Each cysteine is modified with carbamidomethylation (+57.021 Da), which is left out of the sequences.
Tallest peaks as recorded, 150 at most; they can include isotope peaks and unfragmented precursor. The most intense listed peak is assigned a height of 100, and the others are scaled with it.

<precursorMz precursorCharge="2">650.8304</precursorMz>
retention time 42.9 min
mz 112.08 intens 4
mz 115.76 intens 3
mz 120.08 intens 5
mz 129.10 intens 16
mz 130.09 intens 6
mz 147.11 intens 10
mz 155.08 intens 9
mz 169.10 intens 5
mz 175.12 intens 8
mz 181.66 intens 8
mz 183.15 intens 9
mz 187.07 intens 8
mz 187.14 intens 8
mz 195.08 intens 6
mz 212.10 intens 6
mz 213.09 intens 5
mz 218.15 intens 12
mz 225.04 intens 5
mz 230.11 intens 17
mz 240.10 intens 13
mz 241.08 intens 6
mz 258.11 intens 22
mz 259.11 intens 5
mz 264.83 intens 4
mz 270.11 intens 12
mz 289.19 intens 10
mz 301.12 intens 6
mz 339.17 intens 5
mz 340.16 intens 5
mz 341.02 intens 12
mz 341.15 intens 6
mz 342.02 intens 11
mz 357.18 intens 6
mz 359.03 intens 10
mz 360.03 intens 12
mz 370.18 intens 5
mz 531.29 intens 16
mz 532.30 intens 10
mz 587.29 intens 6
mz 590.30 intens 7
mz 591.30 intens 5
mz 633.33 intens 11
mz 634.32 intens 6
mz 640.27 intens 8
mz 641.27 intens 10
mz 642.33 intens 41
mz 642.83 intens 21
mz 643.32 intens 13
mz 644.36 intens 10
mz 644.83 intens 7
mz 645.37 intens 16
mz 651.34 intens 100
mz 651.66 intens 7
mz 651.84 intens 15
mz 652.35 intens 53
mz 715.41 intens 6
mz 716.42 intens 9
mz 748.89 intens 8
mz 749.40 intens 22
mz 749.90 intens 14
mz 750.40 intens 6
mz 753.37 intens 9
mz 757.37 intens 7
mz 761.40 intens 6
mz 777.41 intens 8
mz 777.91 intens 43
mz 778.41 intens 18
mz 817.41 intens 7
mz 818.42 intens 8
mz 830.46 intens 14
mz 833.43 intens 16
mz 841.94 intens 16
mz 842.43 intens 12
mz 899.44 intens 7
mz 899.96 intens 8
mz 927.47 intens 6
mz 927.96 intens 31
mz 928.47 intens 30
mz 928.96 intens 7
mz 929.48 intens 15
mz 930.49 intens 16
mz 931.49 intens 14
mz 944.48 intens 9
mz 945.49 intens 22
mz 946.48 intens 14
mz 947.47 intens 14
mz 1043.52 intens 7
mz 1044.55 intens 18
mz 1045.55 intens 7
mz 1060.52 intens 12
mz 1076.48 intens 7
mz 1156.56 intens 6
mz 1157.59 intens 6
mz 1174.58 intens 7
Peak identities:
y1-H2O	129.10
y1-NH3	130.09
y1	147.11
y2	218.15
a2	230.11
b2-H2O	240.10
b2-NH3	241.08
b2	258.11
b2 isotope	259.11
y3	289.19
internal DNA	301.12
b3-H2O	339.17
b3	357.18
y5	531.29
y6	644.36
y7	715.41
y9	944.48
Sequences that fit:
#1 QEVDNALNQAAK (99%)
Formula: C53H89N17O21; Mass error: +3.3 ppm; Bonds covered: 8 of 11; Species: Mycobacterium tuberculosis; Precursor neutral mass: 1299.646 Da; Order taken from the database: Q1-E2, D4-N5, N8-Q9

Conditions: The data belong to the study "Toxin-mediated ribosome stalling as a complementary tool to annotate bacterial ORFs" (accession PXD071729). Origin (species): Mycobacterium tuberculosis H37Rv. The protease here was trypsin. Instrument: Orbitrap Eclipse.